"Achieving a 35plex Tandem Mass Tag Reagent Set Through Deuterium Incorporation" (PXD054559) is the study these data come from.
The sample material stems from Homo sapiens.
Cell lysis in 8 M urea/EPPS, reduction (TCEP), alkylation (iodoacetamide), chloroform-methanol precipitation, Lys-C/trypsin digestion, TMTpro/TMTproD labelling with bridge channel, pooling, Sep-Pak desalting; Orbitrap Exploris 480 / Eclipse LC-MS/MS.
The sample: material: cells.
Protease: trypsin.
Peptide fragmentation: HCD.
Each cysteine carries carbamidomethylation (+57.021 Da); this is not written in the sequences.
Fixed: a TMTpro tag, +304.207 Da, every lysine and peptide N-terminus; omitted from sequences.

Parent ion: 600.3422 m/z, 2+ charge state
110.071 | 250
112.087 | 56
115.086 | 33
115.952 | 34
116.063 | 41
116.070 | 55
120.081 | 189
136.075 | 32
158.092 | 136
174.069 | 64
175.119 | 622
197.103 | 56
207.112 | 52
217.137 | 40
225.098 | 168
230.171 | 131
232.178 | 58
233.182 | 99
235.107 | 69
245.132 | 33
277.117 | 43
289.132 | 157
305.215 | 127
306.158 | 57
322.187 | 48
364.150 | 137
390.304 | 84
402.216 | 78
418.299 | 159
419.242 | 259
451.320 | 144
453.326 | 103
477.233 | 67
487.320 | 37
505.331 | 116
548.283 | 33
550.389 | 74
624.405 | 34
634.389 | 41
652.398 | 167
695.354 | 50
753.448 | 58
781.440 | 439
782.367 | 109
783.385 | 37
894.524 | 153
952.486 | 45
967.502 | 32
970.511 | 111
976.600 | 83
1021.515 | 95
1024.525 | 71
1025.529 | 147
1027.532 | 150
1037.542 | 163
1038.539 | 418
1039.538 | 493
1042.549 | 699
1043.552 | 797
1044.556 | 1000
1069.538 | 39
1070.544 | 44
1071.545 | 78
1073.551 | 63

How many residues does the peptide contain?
7 residues in total.

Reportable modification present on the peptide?
None.

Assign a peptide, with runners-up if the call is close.
  ISFELMR (99%)

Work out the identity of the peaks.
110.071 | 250 unassigned
112.087 | 56 immonium R-NH3
115.086 | 33 unassigned
115.952 | 34 unassigned
116.063 | 41 unassigned
116.070 | 55 unassigned
120.081 | 189 immonium F
136.075 | 32 unassigned
158.092 | 136 y1-NH3
174.069 | 64 unassigned
175.119 | 622 y1
197.103 | 56 unassigned
207.112 | 52 unassigned
217.137 | 40 unassigned
225.098 | 168 unassigned
230.171 | 131 unassigned
232.178 | 58 unassigned
233.182 | 99 unassigned
235.107 | 69 unassigned
245.132 | 33 unassigned
277.117 | 43 unassigned
289.132 | 157 y2-NH3
305.215 | 127 tag ion
306.158 | 57 y2
322.187 | 48 unassigned
364.150 | 137 int. SFE
390.304 | 84 a1
402.216 | 78 y3-NH3
418.299 | 159 b1
419.242 | 259 y3
451.320 | 144 unassigned
453.326 | 103 unassigned
477.233 | 67 int. SFEL
487.320 | 37 b2-H2O
505.331 | 116 b2
548.283 | 33 y4
550.389 | 74 unassigned
624.405 | 34 a3
634.389 | 41 b3-H2O
652.398 | 167 b3
695.354 | 50 y5
753.448 | 58 a4
781.440 | 439 b4
782.367 | 109 unassigned
783.385 | 37 unassigned
894.524 | 153 b5
952.486 | 45 unassigned
967.502 | 32 unassigned
970.511 | 111 unassigned
976.600 | 83 unassigned
1021.515 | 95 unassigned
1024.525 | 71 unassigned
1025.529 | 147 unassigned
1027.532 | 150 unassigned
1037.542 | 163 unassigned
1038.539 | 418 unassigned
1039.538 | 493 unassigned
1042.549 | 699 unassigned
1043.552 | 797 unassigned
1044.556 | 1000 unassigned
1069.538 | 39 unassigned
1070.544 | 44 unassigned
1071.545 | 78 unassigned
1073.551 | 63 unassigned